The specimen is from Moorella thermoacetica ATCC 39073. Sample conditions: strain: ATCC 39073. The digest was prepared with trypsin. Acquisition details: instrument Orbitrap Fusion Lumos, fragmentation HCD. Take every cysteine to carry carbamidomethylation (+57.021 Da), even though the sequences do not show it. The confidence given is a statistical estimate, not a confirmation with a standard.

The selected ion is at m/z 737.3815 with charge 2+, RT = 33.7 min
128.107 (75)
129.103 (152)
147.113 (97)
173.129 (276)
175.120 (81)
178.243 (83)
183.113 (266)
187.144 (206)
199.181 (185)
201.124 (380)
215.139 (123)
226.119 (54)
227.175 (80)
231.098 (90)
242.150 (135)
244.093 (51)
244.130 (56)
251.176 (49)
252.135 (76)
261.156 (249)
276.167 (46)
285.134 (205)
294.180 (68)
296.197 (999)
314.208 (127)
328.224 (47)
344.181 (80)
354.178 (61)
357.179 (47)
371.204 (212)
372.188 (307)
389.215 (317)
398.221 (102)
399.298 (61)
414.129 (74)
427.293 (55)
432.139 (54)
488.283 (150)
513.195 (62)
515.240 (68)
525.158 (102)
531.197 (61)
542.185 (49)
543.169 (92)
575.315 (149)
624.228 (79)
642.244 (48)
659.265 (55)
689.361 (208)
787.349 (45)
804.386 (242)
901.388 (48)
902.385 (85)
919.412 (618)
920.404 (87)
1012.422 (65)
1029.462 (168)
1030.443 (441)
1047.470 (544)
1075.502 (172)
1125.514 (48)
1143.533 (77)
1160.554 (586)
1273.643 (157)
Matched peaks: {"y1 +K": 147.11, "y2 +N": 261.16, "y3 +Q": 389.22, "y4 +V": 488.28, "y5 +S": 575.32, "y6 +N": 689.36, "y7 +D": 804.39, "y8 +D": 919.41, "y9 +Q": 1047.47, "y10 +L": 1160.55, "y11 +I": 1273.64, "b2 +VT": 201.12, "b3 +I": 314.21, "b4 +L": 427.29, "y1-H2O": 129.10, "y2-NH3": 244.13, "y3-H2O": 371.20, "y3-NH3": 372.19, "y8-NH3": 902.39, "y9-H2O": 1029.46, "y9-NH3": 1030.44, "y10-NH3": 1143.53, "b2-H2O": 183.11, "b3-H2O": 296.20, "a2": 173.13, "a4": 399.30, "TI-CO internal": 187.14, "IL-CO internal": 199.18, "TI internal": 215.14, "IL internal": 227.18, "LQ internal": 242.15, "QD internal": 244.09, "TIL internal": 328.22, "LQD internal": 357.18, "DDNS internal": 432.14}
First choice: VTILQDDNSVQNK 0.99
PTMs: none
Monoisotopic mass: 1472.7471 Da
Mass error: +0.9 ppm
Bond coverage: 11 of 12
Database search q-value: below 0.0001
From protein: Uncharacterized protein (Maut_01911, A0A1D7XBR1)
Position in protein: 78-90
Neutral mass: 1472.748 Da
Residues whose order the peaks leave open: V1-T2